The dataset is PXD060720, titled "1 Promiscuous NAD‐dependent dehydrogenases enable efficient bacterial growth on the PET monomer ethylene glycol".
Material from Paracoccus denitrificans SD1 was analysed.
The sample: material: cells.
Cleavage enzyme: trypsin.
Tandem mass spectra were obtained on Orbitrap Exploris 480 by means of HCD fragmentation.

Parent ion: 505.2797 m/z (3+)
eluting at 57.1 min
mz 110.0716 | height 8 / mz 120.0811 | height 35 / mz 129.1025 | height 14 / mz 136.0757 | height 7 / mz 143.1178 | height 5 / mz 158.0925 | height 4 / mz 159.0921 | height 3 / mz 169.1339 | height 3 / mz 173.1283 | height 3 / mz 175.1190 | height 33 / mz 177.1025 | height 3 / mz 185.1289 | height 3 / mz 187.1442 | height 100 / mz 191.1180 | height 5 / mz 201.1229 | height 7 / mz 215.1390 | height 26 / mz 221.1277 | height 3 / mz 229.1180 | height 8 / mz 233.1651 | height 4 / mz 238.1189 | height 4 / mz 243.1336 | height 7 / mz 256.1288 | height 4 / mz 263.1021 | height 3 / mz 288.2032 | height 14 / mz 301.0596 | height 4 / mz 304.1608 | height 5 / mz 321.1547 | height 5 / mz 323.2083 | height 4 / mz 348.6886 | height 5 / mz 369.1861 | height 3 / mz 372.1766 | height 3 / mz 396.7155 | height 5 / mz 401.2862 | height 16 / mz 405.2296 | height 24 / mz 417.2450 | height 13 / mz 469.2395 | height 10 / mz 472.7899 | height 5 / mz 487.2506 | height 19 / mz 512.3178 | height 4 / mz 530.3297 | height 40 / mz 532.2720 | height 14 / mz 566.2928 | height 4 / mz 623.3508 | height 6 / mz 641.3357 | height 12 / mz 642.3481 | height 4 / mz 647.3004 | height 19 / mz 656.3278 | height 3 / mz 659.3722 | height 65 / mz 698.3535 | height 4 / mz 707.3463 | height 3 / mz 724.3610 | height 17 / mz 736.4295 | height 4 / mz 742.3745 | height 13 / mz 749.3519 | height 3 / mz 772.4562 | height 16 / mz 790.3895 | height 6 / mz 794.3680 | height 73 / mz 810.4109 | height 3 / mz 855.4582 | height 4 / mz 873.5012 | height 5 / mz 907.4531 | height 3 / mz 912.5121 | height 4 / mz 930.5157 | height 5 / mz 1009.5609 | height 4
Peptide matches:
1) KEAGTPGTLEELIR 99%
Modifications: none
Molecular formula: C65H112N18O23
Theoretical neutral mass: 1512.8148 Da
Precursor mass error: +1.6 ppm
Explained intensity: 38%
Bonds covered: 8 of 13
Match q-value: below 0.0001
Protein match: Cysteine--tRNA ligase (cysS, A1B9D5)
Measured neutral mass: 1512.817 Da
Stretches of unproven order: K1-T5, P6-G7
Ions assigned: 158.0925 = y1-NH3 | 175.1190 = y1 | 238.1189 = GTP-H2O internal | 256.1288 = GTP internal | 288.2032 = y2 | 372.1766 = LEE internal | 401.2862 = y3 | 469.2395 = b5-H2O | 487.2506 = b5 | 512.3178 = y4-H2O | 530.3297 = y4 | 566.2928 = b6-H2O | 642.3481 = y5-NH3 | 659.3722 = y5 | 724.3610 = b8-H2O | 742.3745 = b8 | 772.4562 = y6 | 855.4582 = b9 | 873.5012 = y7 | 912.5121 = y8-H2O | 1009.5609 = y9-H2O